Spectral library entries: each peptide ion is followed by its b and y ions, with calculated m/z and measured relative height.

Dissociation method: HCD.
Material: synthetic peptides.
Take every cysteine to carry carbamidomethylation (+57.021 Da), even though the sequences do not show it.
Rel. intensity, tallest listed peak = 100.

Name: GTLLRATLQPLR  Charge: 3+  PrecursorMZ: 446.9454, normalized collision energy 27
159.076|10.0 (b2)
175.119|9.0 (y1)
193.132|7.0 (y3(2+))
272.160|1.0 (b3)
288.203|2.0 (y2)
357.219|2.0 (b7(2+))
385.256|67.0 (y3)
413.761|2.0 (b8(2+))
477.790|10.0 (b9(2+))
513.314|17.0 (y4)
534.338|54.0 (y9(2+))
541.346|3.0 (b5)
582.859|5.0 (b11(2+))
590.880|100.0 (y10(2+))
612.383|2.0 (b6)
626.398|6.0 (y5)
713.430|10.0 (b7)
727.446|1.0 (y6)
826.515|12.0 (b8)
954.584|2.0 (y8)

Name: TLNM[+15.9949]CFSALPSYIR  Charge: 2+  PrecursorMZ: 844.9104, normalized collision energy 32
175.119|11.0 (y1)
215.139|8.0 (b2)
288.203|4.0 (y2)
329.182|10.0 (b3)
451.266|3.0 (y3)
476.217|6.0 (b4)
538.298|4.0 (y4)
635.351|100.0 (y5)
636.248|1.0 (b5)
748.435|25.0 (y6)
819.472|23.0 (y7)
906.504|49.0 (y8)
1053.573|34.0 (y9)
1213.603|31.0 (y10)
1360.639|4.0 (y11)
1474.682|2.0 (y12)

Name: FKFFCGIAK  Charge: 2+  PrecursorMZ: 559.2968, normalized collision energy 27
147.113|5.0 (y1)
218.150|7.0 (y2)
276.171|31.0 (b2)
388.255|3.0 (y4)
423.239|9.0 (b3)
485.763|25.0 (y8(2+))
548.286|7.0 (y5)
570.307|1.0 (b4)
695.354|21.0 (y6)
842.423|100.0 (y7)
900.444|3.0 (b7)
970.518|2.0 (y8)
971.481|4.0 (b8)

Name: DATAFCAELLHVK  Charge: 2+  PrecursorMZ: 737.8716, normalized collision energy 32
147.113|13.0 (y1)
187.071|36.0 (b2)
246.181|17.0 (y2)
288.119|52.0 (b3)
359.156|23.0 (b4)
383.240|63.0 (y3)
485.263|13.0 (y8(2+))
496.324|26.0 (y4)
506.225|8.0 (b5)
558.797|20.0 (y9(2+))
594.316|6.0 (y10(2+))
609.408|24.0 (y5)
644.840|6.0 (y11(2+))
666.255|2.0 (b6)
738.451|27.0 (y6)
809.488|61.0 (y7)
866.335|3.0 (b8)
969.519|100.0 (y8)
979.419|2.0 (b9)
1092.503|1.0 (b10)
1116.587|84.0 (y9)
1187.624|34.0 (y10)
1229.562|3.0 (b11)
1288.672|8.0 (y11)
1328.630|2.0 (b12)